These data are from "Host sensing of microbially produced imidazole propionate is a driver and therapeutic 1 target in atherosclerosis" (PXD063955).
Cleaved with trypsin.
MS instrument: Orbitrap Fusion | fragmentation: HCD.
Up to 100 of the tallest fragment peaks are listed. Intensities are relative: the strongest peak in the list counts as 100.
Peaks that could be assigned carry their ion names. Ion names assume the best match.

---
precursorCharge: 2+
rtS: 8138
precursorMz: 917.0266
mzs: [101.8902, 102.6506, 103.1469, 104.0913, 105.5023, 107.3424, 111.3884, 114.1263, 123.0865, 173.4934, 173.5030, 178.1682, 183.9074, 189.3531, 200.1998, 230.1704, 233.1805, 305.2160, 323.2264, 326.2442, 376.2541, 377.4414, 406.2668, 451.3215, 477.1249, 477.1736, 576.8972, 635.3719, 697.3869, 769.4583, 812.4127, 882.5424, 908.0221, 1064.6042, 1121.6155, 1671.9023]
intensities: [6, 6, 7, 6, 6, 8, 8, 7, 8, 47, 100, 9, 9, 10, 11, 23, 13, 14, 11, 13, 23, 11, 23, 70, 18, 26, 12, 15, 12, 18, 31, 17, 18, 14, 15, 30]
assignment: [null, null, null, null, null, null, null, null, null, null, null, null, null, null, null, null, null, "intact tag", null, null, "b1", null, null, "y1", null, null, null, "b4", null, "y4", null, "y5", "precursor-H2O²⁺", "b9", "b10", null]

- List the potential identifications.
  (tmtpro)-ASATASSALGFNK(tmtpro)
Match confidence: very high